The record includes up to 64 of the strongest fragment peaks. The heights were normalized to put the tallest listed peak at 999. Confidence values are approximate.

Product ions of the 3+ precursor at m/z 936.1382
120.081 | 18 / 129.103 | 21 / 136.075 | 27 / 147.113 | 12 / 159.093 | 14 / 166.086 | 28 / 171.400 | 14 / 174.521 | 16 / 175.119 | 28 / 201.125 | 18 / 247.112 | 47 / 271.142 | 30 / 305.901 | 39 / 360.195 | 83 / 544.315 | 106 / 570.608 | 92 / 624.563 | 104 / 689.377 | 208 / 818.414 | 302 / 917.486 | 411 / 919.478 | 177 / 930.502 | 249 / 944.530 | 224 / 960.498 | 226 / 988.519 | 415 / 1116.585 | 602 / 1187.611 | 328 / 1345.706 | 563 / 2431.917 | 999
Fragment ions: {"y1+ +R": 175.119, "y6+": 689.377, "y7+ +E": 818.414, "y8+ +V": 917.486, "y9+ +A": 988.519, "y11+ +AQ": 1187.611, "y13+ +SA": 1345.706, "b2+ +VM(ox)": 247.112, "b3+ +I": 360.195, "b5+ +LA": 544.315, "b9+": 930.502, "b10+ +W": 1116.585, "AAQ internal": 271.142, "imm W": 159.093}
Candidate peptides: {"VM(ox)ILATDGLWDVMSAAQAVEIAMQAR": 0.90}
Elemental formula: C121H200N32O38S3
Monoisotopic mass: 2805.3863 Da
Precursor error: +2.3 ppm
Intensity explained: 63%
Backbone bonds with an ion: 12 of 25
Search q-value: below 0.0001
Species: Toxoplasma gondii
Neutral mass: 2805.393 Da

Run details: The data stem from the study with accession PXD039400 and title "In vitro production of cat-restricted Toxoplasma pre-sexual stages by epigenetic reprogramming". Species listed for the study: Homo sapiens and Toxoplasma gondii RH. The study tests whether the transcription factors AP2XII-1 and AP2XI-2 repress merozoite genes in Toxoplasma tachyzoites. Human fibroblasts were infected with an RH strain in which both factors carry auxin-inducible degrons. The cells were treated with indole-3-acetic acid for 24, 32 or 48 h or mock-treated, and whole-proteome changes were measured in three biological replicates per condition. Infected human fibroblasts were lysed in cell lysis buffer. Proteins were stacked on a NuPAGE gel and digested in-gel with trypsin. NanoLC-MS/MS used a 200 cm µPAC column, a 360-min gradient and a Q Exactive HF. The sample: strain: RH AP2XII-1 mAID / AP2XI-2 mAID; material: infected human foreskin fibroblast cells; genotype: AP2XII-1 and AP2XI-2 conditional double knockdown (auxin-inducible degron); treatment: indole-3-acetic acid (AP2 depletion); time: 48 h; medium: DMEM with 10% fetal bovine serum. The sample was digested using trypsin. The instrument was Q Exactive HF.